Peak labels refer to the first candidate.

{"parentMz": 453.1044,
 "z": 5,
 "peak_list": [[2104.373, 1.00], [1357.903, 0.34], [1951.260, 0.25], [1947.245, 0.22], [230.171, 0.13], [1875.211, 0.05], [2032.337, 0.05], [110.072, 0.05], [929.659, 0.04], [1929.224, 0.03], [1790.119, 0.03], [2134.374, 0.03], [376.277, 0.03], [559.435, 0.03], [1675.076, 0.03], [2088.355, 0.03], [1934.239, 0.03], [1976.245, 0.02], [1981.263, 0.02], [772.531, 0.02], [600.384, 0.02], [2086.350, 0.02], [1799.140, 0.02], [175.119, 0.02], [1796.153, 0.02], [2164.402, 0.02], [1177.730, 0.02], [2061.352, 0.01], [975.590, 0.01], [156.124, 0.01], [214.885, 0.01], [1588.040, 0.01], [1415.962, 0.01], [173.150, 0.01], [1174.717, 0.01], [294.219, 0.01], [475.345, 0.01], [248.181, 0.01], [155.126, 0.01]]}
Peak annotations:
- y1, 376.28
- y2, 475.35
- y4, 929.66
- y6, 1415.96
- y8, 1588.04
- y9, 1675.08
- b1(2+), 294.22
- b5, 975.59
- a1, 559.44
- intact tag, 230.17
Proposed peptide: (+229.16)-K(+229.16)STAEK(+229.16)PK(+229.16)VK(+229.16)
Confidence: 90%
Other possibilities: nothing close
Chemical formula: C89[13C]20H190N19[15N]5O25
Calculated mass: 2260.4857 Da
Precursor mass error: -0.0 ppm
Matched intensity: 12%
Bond coverage: 7 of 9
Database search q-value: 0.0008
Order not shown by the fragments: T3-A4, P7-K8

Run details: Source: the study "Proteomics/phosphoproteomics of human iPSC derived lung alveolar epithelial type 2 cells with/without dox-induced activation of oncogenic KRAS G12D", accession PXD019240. The analysed material came from Homo sapiens. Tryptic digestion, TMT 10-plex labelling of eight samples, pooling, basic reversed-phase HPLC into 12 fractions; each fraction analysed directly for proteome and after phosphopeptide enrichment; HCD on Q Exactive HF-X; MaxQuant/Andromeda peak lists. Sample conditions: strain: iPSC line with NKX2-1 GFP and SFTPC tdTomato reporters; material: iPSC-derived alveolar epithelial type 2 cells; genotype: doxycycline-inducible KRAS G12D in AAVS1; extract: whole proteome; tmt mix: doxycycline vs vehicle. Proteins were proteolysed with trypsin. MS/MS acquired on Q Exactive HF-X. These are deconvoluted peaks, so an ion of higher charge, the precursor included, can appear at its 1+ m/z.